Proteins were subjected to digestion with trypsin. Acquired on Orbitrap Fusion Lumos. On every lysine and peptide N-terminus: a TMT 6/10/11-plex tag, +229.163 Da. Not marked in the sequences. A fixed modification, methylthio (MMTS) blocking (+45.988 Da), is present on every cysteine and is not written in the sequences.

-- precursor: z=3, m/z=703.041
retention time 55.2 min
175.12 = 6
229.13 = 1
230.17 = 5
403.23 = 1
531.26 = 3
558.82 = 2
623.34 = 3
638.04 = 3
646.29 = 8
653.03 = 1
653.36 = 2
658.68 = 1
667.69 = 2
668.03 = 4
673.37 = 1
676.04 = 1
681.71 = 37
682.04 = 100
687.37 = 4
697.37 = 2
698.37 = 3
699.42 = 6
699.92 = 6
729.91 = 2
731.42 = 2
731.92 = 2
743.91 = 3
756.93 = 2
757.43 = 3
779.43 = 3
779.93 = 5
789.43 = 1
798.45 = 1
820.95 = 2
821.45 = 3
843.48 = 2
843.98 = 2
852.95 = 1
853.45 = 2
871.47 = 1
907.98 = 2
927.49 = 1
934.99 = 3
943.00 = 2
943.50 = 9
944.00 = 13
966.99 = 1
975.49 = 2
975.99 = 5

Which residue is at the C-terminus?
The residue is arginine (R).

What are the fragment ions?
{"y1 +R": 175.12, "y3 +VE": 403.23, "y10 2+": 731.42, "b3 +GQ[+0.9840]D": 531.26, "b4 +D": 646.29, "b6 2+ +LK": 558.82, "b7 2+ +E": 623.34, "b8 2+ +Q": 687.37, "b9 2+ +L": 743.91, "b10 2+ +A": 779.43, "b11 2+ +M[+15.9949]": 852.95, "b13 2+ +VE": 966.99, "y7-CH4SO": 798.45, "y8-CH4SO": 927.49, "y10-CH4SO 2+": 699.42, "y11-H2O 2+": 779.93, "precursor-CH4SO 3+": 681.71, "precursor-NH3 3+": 697.37, "cleaved tag": 230.17, "y10-CH4SO 2+ 13C": 699.92, "y10 2+ 13C": 731.92, "b11 2+ 13C": 853.45}

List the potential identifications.
GQ[+0.9840]DDLKEQLAM[+15.9949]VER
Match probability: 95%

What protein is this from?
Myosin-4 (Myh4, Q5SX39), residues 1667 to 1680.

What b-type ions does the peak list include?
b3, b4, b6, b7, b8, b9, b10, b11 and b13.

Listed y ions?
y1, y3 and y10.

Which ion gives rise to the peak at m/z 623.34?
mz=623.34; ion=b7 2+; description=the first 7 residues (GQDDLKE), charge 2+